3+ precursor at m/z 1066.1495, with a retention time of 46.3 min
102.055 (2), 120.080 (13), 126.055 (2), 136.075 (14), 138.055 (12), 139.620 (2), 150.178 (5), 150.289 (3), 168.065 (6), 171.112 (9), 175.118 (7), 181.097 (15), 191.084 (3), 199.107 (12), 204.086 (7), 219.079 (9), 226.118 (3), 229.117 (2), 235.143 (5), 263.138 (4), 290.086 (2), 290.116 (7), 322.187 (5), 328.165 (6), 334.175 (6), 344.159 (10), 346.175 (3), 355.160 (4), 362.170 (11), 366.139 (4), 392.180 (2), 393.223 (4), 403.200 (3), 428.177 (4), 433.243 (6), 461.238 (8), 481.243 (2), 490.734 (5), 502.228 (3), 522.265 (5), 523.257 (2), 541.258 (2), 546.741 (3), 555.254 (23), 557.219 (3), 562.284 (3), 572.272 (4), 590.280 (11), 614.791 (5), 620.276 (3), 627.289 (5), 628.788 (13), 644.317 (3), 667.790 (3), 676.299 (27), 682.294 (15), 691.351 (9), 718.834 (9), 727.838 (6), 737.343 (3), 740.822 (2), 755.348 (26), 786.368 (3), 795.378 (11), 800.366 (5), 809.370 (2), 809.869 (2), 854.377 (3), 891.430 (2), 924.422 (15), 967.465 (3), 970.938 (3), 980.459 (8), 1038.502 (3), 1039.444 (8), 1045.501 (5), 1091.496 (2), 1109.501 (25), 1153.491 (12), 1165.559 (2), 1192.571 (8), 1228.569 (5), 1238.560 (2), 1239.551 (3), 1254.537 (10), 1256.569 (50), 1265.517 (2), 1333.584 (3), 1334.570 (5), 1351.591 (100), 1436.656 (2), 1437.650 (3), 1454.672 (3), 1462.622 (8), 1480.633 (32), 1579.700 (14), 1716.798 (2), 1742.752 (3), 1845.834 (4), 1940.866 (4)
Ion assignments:
175.118  y1 +R
322.187  y2 +F
393.223  y3 +A
522.265  y4 +E
682.294  y5 +C[Carbamidomethyl]
795.378  y6 +I
924.422  y7 +E
1039.444  y8 +D
1153.491  y9 +N
1254.537  y10 +T
1351.591  y11 +P
676.299  y11++
1480.633  y12 +E
740.822  y12++
1579.700  y13 +V
1742.752  y14 +Y
1940.866  y16 +PT
970.938  y16++
219.079  b2 +M[Oxidation]A
290.116  b3 +A
403.200  b4 +L
627.289  b6 +SH
755.348  b7 +Q
980.459  b9 +PQ
490.734  b9++
1109.501  b10 +E
555.254  b10++
1256.569  b11 +F
628.788  b11++
1454.672  b13 +PT
727.838  b13++
809.370  b14++ +Y
1716.798  b15 +V
1845.834  b16 +E
1333.584  y11-H2O
1334.570  y11-NH3
667.790  y11-NH3++
1462.622  y12-H2O
226.118  b3-CH4SO
691.351  b7-CH4SO
737.343  b7-H2O
1045.501  b10-CH4SO
1091.496  b10-H2O
546.741  b10-NH3++
1192.571  b11-CH4SO
1238.560  b11-H2O
1239.551  b11-NH3
620.276  b11-NH3++
1436.656  b13-H2O
1437.650  b13-NH3
718.834  b13-H2O++
800.366  b14-H2O++
191.084  a2
1228.569  a11
171.112  PT-CO internal
181.097  PT-H2O internal
199.107  PT internal
229.117  VE internal
235.143  YV-CO internal
263.138  YV internal
328.165  FPT-H2O internal
344.159  PTY-H2O internal
346.175  FPT internal
355.160  PQE internal
362.170  PTY internal
392.180  YVE internal
428.177  PTND internal
461.238  PTYV internal
502.228  PQEF internal
557.219  PTNDE internal
590.280  PTYVE internal
102.055  E immonium
120.080  F immonium
136.075  Y immonium
809.869  b14++ isotope
Proposed sequence: M[Oxidation]AALSHQPQEFPTYVEPTNDEIC[Carbamidomethyl]EAFR [0.99]
Modifications: oxidation on M1 and carbamidomethylation on C23
Elemental formula: C139H206N36O47S2
Monoisotopic mass: 3195.4278 Da
Mass error: -0.3 ppm
Bonds covered: 22 of 26
Measured neutral mass: 3195.427 Da
Order not fixed by the main ion series: M1-A2, S5-H6, P8-Q9, P12-T13

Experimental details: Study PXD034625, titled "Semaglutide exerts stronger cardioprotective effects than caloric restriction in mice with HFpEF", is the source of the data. Sample origin: Mus musculus. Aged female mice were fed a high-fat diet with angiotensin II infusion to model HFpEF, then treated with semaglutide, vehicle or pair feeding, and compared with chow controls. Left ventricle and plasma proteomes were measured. Conditions of this sample: material: blood plasma. Protease: trypsin. Fragmentation | HCD.